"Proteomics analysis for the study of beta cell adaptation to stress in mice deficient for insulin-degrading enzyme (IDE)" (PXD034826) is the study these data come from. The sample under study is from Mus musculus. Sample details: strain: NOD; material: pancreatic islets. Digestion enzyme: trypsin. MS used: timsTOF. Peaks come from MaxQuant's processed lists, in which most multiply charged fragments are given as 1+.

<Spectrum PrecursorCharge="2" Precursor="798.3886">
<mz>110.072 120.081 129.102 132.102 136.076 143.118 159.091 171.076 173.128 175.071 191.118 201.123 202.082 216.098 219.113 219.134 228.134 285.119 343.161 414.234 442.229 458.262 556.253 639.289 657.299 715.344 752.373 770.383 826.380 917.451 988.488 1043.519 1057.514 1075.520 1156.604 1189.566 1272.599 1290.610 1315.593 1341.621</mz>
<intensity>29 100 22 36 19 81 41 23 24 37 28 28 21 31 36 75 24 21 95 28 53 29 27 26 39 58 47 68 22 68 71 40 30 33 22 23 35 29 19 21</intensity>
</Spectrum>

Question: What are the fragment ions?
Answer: 132.10 y1 | 219.13 y2 | 219.11 b2 | 556.25 b5 | 657.30 b6 | 770.38 b7 | 917.45 b8 | 988.49 b9 | 1075.52 b10 | 1189.57 b11 | 1290.61 b12 | 201.12 y2-H2O | 639.29 b6-H2O | 752.37 b7-H2O | 1057.51 b10-H2O | 1272.60 b12-H2O | 191.12 a2 | 175.07 internal-SS | 202.08 internal-SN | 216.10 internal-NT | 110.07 imm H | 120.08 imm F

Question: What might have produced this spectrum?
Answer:
* FAAEHTIFASNTSSL (99%)

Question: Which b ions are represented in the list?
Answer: b2, b5, b6, b7, b8, b9, b10, b11 and b12.